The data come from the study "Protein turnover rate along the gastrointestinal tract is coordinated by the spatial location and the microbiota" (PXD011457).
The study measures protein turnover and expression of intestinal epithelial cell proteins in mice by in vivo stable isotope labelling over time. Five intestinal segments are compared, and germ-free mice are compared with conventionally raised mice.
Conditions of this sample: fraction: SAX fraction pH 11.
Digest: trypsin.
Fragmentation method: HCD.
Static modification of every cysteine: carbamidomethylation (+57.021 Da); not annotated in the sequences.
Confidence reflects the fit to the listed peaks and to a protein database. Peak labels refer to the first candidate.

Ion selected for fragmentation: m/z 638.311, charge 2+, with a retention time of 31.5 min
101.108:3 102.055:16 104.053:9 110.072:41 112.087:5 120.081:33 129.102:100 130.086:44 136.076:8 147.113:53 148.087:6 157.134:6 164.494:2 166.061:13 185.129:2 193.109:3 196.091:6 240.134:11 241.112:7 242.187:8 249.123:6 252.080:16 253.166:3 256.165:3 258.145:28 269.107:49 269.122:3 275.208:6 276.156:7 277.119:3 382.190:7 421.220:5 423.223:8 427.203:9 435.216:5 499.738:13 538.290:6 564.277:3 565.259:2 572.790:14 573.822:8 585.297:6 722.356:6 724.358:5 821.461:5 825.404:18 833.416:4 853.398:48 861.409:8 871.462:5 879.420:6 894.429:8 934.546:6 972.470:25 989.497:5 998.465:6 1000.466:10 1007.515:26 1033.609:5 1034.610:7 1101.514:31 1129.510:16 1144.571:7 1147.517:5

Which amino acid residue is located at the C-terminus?
Lysine (K)

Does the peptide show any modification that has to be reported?
Nope.

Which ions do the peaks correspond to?
y1 147.113, y2 276.156, y3 423.223, y7 894.429, y8 1007.515, y9 1144.571, y9^2 572.790, b2 269.107, b3 382.190, b4 538.290, b6 724.358, b7 853.398, b7^2 427.203, b8 1000.466, b9 1129.510, b9^2 565.259, y1-H2O 129.102, y1-NH3 130.086, y2-H2O 258.145, y8-H2O 989.497, y9-NH3^2 564.277, a2 241.112, a7 825.404, a8 972.470, a9 1101.514, internal EF-CO 249.123, internal EF 277.119, immonium K 101.108, immonium E 102.055, immonium M 104.053, immonium H 110.072, immonium R-NH3 112.087, immonium F 120.081

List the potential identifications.
MHLREGEFEK (prob. 99%)

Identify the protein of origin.
COP9 signalosome complex subunit 2 (Cops2, P61202), residues 244 to 253.

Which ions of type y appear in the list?
y1, y2, y3, y7, y8 and y9.

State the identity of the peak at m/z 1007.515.
At m/z 1007.515 the ion is y8, which denotes the last 8 residues (LREGEFEK), charge 1+.

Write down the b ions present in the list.
b2, b3, b4, b6, b7, b8 and b9.